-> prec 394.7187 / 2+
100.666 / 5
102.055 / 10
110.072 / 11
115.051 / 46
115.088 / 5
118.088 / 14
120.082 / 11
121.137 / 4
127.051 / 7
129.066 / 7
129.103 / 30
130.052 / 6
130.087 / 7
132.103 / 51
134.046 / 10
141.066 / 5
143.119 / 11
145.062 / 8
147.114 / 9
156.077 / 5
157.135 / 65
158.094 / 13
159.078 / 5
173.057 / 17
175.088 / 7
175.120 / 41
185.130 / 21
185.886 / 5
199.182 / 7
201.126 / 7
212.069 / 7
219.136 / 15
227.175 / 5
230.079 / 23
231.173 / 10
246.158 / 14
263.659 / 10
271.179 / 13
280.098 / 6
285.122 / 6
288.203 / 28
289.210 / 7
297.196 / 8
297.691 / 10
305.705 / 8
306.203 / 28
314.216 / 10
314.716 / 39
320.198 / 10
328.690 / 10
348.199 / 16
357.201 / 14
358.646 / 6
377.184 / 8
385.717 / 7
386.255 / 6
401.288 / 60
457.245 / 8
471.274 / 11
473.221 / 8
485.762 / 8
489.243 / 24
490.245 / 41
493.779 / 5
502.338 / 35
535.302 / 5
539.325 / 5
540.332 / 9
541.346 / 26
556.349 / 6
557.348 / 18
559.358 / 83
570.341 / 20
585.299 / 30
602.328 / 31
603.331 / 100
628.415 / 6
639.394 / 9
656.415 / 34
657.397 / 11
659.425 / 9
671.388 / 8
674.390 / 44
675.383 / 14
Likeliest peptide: GGDGTLLR, probability 0.99
Modifications: none | Chemical formula: C32H57N11O12 | Mass error: +5.1 ppm | Explained intensity: 31% | Measured neutral mass: 787.423 Da | Peptide ends: one end was not made by the enzyme | Stretches of unproven order: none
Assigned peaks: 175.120 [y1 +R] | 288.203 [y2 +L] | 401.288 [y3 +L] | 502.338 [y4 +T] | 559.358 [y5 +G] | 674.390 [y6 +D] | 115.051 [b2 +GG] | 230.079 [b3 +D] | 158.094 [y1-NH3] | 271.179 [y2-NH3] | 541.346 [y5-H2O] | 328.690 [y6-H2O(2+)] | 357.201 [y7-H2O(2+)] | 212.069 [b3-H2O] | 385.717 [precursor-H2O(2+)]

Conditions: Source organism: Desulfofundulus sp. TPOSR. The study asks which enzymes a newly isolated thermophilic sulfate reducer uses to oxidise methanol, since its methyl transferase operon is incomplete. Cells were grown with sulfate and methanol, ethanol or lactate as electron donor, in medium with or without cobalt and vitamin B12, and whole-cell proteomes were compared by label-free quantification. The sample: strain: TPOSR (DSM 110707); genome: GCF_011393055.1; material: cells; time: mid-exponential phase. For digestion, trypsin was used. The peptide ions were fragmented by HCD; the mass spectrometer was Orbitrap Exploris 480.